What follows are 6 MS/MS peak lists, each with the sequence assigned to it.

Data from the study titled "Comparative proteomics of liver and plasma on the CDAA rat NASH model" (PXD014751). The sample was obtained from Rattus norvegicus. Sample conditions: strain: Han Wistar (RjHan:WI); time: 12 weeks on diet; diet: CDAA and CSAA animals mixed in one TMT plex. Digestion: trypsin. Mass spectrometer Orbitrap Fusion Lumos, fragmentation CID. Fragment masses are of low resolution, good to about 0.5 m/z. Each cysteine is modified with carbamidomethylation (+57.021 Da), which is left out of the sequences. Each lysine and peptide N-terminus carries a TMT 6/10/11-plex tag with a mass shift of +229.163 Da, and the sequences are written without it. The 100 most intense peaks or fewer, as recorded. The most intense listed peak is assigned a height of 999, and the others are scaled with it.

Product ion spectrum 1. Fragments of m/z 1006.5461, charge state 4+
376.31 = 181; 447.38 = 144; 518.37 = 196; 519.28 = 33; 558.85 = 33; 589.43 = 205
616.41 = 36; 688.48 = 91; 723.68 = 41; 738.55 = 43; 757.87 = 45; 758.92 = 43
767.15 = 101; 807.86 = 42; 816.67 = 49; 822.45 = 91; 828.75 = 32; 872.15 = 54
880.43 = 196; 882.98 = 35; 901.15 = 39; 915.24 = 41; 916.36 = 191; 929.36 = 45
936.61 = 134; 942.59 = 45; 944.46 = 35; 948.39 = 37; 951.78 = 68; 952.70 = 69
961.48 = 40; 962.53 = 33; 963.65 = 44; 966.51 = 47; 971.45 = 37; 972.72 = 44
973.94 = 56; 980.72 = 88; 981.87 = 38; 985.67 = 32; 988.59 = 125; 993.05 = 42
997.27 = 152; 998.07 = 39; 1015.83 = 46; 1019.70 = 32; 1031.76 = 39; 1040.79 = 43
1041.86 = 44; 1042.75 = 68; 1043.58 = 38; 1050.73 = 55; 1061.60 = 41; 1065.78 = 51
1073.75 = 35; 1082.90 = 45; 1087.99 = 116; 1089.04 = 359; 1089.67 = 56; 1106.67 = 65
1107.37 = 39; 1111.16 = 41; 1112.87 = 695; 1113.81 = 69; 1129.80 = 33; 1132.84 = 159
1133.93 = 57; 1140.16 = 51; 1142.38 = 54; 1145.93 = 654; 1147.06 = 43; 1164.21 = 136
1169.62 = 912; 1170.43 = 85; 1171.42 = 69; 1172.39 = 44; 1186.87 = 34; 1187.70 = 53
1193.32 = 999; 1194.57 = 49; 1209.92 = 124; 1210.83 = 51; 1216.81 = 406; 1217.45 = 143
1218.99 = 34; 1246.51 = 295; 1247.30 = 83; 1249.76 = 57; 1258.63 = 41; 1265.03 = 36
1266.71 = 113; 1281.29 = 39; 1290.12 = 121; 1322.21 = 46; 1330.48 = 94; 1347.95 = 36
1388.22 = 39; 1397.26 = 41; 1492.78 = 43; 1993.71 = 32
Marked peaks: y1 376.31, y2 447.38, y3 518.37, y4 589.43, y5 688.48, y11^2 767.15, y12^2 816.67, y13^2 880.43, y14^2 916.36, y15^2 972.72, y17^2 1065.78, y18^2 1129.80, y19^2 1209.92, y20^2 1266.71, b5 822.45, b6 936.61, b9 1249.76, b12 1492.78, b16^2 997.27, b19^2 1132.84, b21^2 1246.51, b22^2 1290.12, b18-H2O^2 1087.99, a8 1106.67, y3 13C 519.28
Peptide call: TYNTINPTDGSVICQVSLAQVSDVDKAVAAAK
Estimated confidence: 99%
Close rivals: none
Modifications: only the fixed ones
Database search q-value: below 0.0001
Species: Rattus norvegicus
Order not shown by the fragments: T1-I5, P7-D9, G10-V12, D23-A27

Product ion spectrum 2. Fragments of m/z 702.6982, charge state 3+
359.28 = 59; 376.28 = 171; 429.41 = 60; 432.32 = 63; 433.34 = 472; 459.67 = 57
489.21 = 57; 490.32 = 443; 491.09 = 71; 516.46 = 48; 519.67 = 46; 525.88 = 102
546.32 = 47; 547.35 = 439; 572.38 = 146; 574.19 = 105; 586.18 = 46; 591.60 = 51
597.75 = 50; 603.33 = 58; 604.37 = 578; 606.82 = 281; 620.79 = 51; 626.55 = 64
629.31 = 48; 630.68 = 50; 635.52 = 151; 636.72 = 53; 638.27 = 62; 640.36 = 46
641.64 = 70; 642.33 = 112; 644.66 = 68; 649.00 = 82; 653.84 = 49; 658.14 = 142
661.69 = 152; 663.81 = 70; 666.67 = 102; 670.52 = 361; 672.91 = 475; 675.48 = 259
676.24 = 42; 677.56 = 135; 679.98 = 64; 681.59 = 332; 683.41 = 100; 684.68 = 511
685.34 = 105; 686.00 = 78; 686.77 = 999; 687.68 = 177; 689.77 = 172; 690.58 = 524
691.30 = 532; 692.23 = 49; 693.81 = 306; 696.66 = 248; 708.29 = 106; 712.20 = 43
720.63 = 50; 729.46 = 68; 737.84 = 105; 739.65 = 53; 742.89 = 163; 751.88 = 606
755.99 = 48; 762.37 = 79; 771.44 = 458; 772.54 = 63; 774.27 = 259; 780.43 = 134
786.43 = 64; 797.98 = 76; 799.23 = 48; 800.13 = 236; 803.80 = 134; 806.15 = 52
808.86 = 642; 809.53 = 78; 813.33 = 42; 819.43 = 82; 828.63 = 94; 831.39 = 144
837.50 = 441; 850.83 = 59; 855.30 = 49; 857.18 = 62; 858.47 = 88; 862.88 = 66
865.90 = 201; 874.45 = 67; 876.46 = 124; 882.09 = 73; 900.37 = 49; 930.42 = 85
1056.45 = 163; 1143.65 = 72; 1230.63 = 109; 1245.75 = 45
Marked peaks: y1 376.28, y2 433.34, y3 490.32, y4 547.35, y5 604.37, y6 691.30, y7 762.37, y8 819.43, y9 876.46, y11^2 525.88, y18^2 874.45, b3 574.19, b8 1056.45, b9 1143.65, b9^2 572.38, b10 1230.63, b12^2 672.91, b13^2 708.29, b14^2 751.88, b15^2 780.43, b16^2 808.86, b17^2 837.50, y9-H2O 858.47, b10-H2O^2 606.82, b11-H2O^2 635.52, b14-H2O^2 742.89, b15-H2O^2 771.44, b16-H2O^2 800.13, b17-H2O^2 828.63, a3 546.32, b6 or y17^2 831.39, p-H2O^3 696.66, y6 13C 692.23
Peptide call: ESQLSGPQSSGGASGGGGK
Estimated confidence: 99%
Close rivals: none
Modifications: only the fixed ones
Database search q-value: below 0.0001
Species: Rattus norvegicus
Order not shown by the fragments: S2-Q3, L4-Q8

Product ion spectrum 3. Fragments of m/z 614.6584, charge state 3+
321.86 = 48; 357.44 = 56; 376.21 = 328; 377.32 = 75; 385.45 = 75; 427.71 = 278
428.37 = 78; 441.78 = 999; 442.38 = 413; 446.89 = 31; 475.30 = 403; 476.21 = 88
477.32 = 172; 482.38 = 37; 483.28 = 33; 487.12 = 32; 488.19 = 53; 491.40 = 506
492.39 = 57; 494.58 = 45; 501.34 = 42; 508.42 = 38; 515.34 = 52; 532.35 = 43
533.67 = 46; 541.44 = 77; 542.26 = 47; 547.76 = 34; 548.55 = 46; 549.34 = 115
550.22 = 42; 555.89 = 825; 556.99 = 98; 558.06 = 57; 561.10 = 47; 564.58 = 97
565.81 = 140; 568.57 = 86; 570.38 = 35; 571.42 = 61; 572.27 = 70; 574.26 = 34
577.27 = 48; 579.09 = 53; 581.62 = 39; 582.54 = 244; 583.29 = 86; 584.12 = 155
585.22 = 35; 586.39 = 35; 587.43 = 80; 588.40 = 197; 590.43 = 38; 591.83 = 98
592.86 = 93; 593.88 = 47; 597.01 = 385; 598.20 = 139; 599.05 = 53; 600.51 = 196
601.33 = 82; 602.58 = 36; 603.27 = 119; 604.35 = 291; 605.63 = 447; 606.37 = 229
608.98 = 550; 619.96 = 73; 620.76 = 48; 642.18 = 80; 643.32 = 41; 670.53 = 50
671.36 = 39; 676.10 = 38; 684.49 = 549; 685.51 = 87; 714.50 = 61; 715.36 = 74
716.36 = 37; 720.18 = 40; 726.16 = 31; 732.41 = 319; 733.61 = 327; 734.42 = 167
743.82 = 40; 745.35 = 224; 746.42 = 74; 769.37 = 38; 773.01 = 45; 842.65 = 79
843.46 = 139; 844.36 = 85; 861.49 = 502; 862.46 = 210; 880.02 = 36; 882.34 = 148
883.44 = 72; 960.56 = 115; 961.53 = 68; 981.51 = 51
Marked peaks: y1 376.21, y2 475.30, y3 604.35, y4 732.41, y5 861.49, y6 960.56, y7^2 549.34, b2 488.19, b4 745.35, b5 882.34, b5^2 441.78, b6 981.51, b6^2 491.40, b7^2 555.89, b9^2 684.49, y5-H2O 843.46, b10^2 or y10-H2O^2 733.61, p-H2O^3 608.98, y1 13C 377.32, y2 13C 476.21, b4 13C 746.42, y5-H2O 13C 844.36, y5 13C 862.46, b5 13C 883.44, y6 13C 961.53
Peptide call: EEQEHVEQEVK
Estimated confidence: 99%
Close rivals: none
Modifications: only the fixed ones
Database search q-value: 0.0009
Order not shown by the fragments: E1-E2, Q3-E4

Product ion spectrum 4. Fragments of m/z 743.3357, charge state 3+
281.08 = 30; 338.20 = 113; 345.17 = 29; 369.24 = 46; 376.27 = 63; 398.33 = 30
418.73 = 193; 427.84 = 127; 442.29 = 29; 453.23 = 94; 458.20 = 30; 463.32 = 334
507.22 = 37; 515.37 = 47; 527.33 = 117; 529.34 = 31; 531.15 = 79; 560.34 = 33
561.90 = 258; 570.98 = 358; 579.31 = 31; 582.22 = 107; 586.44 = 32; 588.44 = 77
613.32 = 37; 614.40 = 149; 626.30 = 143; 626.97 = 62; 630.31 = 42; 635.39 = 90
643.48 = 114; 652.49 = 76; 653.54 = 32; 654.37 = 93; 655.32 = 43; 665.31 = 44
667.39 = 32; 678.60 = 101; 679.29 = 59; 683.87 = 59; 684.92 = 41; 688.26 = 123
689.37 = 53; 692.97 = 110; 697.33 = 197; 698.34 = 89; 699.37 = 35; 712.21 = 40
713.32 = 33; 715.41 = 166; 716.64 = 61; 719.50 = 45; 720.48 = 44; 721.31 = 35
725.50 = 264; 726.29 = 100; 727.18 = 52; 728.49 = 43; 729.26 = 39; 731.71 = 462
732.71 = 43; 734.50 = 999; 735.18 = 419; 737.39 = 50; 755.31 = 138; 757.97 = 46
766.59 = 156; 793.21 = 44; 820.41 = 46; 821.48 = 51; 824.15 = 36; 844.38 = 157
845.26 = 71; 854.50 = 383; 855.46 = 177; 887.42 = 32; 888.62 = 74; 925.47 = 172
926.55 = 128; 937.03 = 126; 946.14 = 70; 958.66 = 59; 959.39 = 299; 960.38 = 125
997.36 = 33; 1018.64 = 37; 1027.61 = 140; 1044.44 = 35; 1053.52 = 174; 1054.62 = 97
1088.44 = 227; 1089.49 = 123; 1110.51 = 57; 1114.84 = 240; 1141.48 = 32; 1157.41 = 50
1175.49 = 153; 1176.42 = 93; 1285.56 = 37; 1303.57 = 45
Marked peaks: y2 338.20, y3 453.23, y4 582.22, y5 697.33, y6 844.38, y7 959.39, y8 1088.44, y9 1175.49, y9^2 588.44, y10 1303.57, y11^2 688.26, b2 507.22, b3 654.37, b4 755.31, b5 854.50, b6 925.47, b6^2 463.32, b7 1053.52, b7^2 527.33, b8^2 570.98, b9^2 635.39, b10^2 692.97, b11^2 766.59, b15^2 1027.61, y9-H2O 1157.41, y10-H2O 1285.56, y10-H2O^2 643.48, b8-H2O^2 561.90, b14-H2O^2 937.03, a3 or b9-H2O^2 626.30, b3 13C 655.32, y5 13C 698.34, y6 13C 845.26, b5 13C 855.46, b6 13C 926.55, y7 13C 960.38, b7 13C 1054.62, y8 13C 1089.49, y9 13C 1176.42
Peptide call: NYFTVAQSEDFDEDYR
Estimated confidence: 99%
Close rivals: none
Modifications: only the fixed ones
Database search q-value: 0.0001
Order not shown by the fragments: N1-Y2

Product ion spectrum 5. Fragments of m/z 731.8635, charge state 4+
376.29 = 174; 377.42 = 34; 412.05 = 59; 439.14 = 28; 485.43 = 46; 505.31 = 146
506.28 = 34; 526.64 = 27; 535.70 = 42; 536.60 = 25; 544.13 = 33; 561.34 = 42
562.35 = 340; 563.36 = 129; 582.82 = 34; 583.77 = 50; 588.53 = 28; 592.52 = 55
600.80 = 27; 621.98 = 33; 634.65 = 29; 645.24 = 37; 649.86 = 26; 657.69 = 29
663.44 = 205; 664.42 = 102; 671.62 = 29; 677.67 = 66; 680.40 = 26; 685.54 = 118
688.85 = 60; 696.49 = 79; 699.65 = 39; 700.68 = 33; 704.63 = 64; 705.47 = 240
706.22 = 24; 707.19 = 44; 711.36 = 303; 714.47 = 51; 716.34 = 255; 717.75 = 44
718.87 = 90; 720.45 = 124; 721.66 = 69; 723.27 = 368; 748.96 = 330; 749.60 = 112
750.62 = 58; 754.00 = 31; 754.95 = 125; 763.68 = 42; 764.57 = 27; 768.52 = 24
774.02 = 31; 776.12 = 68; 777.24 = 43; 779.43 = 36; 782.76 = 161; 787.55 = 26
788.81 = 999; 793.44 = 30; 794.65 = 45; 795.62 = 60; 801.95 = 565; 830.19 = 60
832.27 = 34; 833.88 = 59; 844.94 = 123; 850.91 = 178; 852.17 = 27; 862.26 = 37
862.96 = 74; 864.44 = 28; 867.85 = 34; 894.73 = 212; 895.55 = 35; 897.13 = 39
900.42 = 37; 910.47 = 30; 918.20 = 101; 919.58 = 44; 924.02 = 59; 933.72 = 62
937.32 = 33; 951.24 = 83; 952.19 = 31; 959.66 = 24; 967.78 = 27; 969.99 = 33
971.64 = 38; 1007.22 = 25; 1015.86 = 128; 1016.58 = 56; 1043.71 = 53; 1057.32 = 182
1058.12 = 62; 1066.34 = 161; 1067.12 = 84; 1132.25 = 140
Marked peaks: y1 376.29, y2 505.31, y3 562.35, y4 663.44, b10^2 685.54, b13^2 894.73, b14^2 951.24, b15^2 1015.86, b16^2 1066.34, y1 13C 377.42, y2 13C 506.28, y3 13C 563.36, y4 13C 664.42
Peptide call: VIHNEFTLGEECELETMTGEK
Estimated confidence: 99%
Close rivals: none
Modifications: only the fixed ones
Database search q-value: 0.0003
Species: Rattus norvegicus
Order not shown by the fragments: V1-E10, E11-E13

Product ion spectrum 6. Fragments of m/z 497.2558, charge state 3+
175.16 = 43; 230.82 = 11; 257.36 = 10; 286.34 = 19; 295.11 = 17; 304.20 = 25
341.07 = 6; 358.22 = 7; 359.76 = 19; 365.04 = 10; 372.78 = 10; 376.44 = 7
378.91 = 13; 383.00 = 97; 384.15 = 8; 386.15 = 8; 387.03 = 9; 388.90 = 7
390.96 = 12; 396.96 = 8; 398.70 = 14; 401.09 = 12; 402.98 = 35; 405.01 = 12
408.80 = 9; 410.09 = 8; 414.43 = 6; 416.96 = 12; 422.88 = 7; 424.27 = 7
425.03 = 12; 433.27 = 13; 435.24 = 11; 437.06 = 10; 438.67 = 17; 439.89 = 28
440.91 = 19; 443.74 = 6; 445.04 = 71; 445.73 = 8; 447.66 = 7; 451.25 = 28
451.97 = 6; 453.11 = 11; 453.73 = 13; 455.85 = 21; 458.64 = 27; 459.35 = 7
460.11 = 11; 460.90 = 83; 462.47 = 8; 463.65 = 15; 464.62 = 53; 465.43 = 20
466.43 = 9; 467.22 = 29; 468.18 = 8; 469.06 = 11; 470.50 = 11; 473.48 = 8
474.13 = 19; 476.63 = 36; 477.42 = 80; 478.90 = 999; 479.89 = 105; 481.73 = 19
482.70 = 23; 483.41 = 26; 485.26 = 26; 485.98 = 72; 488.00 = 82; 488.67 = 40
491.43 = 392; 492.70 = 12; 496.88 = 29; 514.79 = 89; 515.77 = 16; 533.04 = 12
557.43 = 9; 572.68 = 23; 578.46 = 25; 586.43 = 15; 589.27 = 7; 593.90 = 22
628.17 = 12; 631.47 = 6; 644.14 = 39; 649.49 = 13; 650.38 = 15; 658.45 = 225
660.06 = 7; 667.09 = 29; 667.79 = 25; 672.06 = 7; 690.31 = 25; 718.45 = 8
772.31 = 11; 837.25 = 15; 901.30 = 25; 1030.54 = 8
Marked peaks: y1 175.16, y2 304.20, y7^2 488.67, b5 901.30, b5^2 451.25, b7^2 593.90, b8^2 658.45, p-H2O^3 491.43
Peptide call: QREEEERER
Estimated confidence: 98%
Close rivals: none
Modifications: only the fixed ones
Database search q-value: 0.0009
Species: Rattus norvegicus
Order not shown by the fragments: Q1-R2, E6-R7